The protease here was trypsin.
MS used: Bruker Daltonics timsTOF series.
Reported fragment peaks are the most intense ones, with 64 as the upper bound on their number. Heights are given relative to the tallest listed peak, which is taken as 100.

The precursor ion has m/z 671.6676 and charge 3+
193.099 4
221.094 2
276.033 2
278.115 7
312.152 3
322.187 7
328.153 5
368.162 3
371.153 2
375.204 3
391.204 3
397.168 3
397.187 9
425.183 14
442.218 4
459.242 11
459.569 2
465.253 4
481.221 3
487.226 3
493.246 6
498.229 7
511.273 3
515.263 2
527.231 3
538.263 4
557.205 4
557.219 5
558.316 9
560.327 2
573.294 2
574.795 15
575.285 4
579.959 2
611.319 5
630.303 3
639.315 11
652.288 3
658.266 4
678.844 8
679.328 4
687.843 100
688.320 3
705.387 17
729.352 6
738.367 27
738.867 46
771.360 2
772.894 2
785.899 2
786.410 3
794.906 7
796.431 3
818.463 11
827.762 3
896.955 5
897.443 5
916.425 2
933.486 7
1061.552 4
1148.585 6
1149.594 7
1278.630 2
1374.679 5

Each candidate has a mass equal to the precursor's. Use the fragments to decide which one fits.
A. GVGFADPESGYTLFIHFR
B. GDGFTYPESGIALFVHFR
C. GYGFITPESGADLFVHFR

C, which is GYGFITPESGADLFVHFR. The b and y ion matches total 2 for A, 5 for B and 19 for C.

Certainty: secure, 99%
Marked peaks: 193.099: a2; 221.094: b2; 278.115: b3; 322.187: y2; 328.153: int TPE; 368.162: int YGF; 371.153: int PESG; 397.187: a4; 425.183: b4; 442.218: y3-NH3; 459.242: y3; 538.263: b5; 557.219: int PESGAD; 558.316: y4; 574.795: y10++; 611.319: a6; 630.303: y11-H2O++; 639.315: b6; 678.844: y12-H2O++; 679.328: y12-NH3++; 687.843: y12++; 705.387: y5; 729.352: y13-H2O++; 738.367: y13++; 738.867: y13++ isotope; 785.899: y14-H2O++; 794.906: y14++; 818.463: y6; 896.955: y16++; 933.486: y7; 1061.552: y9; 1148.585: y10; 1149.594: y10 isotope; 1374.679: y12